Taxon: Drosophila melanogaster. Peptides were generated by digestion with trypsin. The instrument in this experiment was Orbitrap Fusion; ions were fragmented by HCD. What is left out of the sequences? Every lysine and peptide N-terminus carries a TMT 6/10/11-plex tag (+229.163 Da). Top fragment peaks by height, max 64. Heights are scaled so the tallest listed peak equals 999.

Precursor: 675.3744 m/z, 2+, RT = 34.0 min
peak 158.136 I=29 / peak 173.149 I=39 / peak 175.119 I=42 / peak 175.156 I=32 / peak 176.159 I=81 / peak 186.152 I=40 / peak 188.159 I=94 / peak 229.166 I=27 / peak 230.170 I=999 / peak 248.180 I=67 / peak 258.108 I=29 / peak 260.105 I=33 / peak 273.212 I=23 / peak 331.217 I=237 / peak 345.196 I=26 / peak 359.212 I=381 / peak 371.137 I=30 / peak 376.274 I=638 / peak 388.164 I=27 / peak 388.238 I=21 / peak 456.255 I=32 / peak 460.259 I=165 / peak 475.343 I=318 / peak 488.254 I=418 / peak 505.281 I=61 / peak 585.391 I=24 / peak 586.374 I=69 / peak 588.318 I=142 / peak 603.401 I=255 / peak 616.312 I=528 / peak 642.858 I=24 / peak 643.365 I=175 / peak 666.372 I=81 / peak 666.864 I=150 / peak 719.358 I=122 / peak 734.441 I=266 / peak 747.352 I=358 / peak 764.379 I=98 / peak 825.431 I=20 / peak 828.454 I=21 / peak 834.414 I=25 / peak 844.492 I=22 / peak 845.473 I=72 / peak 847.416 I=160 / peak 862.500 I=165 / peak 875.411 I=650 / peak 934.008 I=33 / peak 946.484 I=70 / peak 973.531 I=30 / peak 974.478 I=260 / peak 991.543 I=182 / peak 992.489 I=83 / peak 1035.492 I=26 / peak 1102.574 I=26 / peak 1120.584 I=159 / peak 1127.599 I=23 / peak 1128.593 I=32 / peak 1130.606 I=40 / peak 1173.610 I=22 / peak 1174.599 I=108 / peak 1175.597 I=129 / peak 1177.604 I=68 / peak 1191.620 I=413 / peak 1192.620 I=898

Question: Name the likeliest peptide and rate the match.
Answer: EEQMQVK
Reliability: 0.99

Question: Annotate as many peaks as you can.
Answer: {"whole tag": 230.170, "EQ internal": 258.108, "QM internal": 260.105, "a1": 331.217, "b1": 359.212, "y1": 376.274, "QMQ internal": 388.164, "a2": 460.259, "y2": 475.343, "b2": 488.254, "y3-H2O": 585.391, "y3-NH3": 586.374, "a3": 588.318, "y3": 603.401, "b3": 616.312, "parent-H2O++": 666.372, "parent-NH3++": 666.864, "a4": 719.358, "y4": 734.441, "b4": 747.352, "y5-NH3": 845.473, "a5": 847.416, "y5": 862.500, "b5": 875.411, "a6": 946.484, "y6-H2O": 973.531, "b6": 974.478, "y6": 991.543}